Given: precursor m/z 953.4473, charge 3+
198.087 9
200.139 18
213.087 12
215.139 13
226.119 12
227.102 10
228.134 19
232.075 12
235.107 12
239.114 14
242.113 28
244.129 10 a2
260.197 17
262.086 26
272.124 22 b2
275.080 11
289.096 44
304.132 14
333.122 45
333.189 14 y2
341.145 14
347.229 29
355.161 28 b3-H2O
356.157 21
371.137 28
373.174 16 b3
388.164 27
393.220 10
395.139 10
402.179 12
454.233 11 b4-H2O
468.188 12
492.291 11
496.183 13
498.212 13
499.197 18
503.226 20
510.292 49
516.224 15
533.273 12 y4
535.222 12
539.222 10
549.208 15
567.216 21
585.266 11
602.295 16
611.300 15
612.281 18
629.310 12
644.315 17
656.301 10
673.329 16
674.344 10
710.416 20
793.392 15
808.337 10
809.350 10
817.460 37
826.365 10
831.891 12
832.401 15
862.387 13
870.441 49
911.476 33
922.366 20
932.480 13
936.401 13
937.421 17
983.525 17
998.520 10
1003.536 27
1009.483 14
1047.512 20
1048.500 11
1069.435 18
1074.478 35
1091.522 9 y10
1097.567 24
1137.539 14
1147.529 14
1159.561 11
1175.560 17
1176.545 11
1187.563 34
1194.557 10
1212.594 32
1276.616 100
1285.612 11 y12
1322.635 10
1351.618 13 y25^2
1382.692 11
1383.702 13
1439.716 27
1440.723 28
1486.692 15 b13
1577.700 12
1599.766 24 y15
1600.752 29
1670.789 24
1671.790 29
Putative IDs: {"(cam)-VDTVNNMADELINSGHSDAATIAEWK": "40%"}
Neutral mass: 2857.320 Da

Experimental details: In terms of species, the sample is from Mus musculus. Sample details: genotype: wild type. Cleaved with trypsin. The mass spectrometer used was Q Exactive Plus, with HCD as the fragmentation method.